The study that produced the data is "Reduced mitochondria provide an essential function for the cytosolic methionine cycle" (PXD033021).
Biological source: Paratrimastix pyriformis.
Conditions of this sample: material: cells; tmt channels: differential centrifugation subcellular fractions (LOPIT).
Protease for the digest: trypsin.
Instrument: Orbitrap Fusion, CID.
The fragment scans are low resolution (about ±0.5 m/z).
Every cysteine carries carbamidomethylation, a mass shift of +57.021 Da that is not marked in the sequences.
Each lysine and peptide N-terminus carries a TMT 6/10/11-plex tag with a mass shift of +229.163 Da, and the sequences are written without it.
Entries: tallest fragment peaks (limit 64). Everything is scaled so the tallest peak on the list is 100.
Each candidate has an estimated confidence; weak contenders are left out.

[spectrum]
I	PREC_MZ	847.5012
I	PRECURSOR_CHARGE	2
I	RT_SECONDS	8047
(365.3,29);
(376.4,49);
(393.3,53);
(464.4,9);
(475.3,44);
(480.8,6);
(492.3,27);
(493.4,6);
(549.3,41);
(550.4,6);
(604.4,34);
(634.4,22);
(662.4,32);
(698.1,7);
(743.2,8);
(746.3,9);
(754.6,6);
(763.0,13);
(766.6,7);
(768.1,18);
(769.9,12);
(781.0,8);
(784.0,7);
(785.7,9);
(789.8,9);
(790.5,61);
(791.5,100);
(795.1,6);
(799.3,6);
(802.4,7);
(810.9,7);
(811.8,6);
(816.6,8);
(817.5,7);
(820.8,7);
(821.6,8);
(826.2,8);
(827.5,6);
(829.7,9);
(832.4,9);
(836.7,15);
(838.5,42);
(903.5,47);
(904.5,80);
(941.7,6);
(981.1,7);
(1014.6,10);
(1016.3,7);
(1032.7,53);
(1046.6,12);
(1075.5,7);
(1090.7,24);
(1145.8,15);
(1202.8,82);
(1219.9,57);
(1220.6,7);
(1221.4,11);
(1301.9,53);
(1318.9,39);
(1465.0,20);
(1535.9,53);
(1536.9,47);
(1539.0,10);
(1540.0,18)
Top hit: YVGIEIWQ[+0.9840]VK, confident, 99%
Elemental formula: C76[13C]8H130N14[15N]2O20; Theoretical neutral mass: 1692.9856 Da; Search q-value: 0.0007; From protein: Calnexin 1 (PAPYR_8154, A0ABQ8UFE8); Residues: 352-361; Residues the ladder does not order: none
Peaks accounted for: 376.4 y1, 475.3 y2, 604.4 y3, 790.5 y4, 903.5 y5, 1032.7 y6, 1145.8 y7, 1202.8 y8, 1301.9 y9, 393.3 b1, 492.3 b2, 549.3 b3, 662.4 b4, 791.5 b5, 904.5 b6, 1090.7 b7, 1219.9 b8, 1318.9 b9, 1014.6 y6-H2O, 365.3 a1, 464.4 a2, 634.4 a4, 838.5 parent-H2O++, 493.4 b2 iso1, 550.4 b3 iso1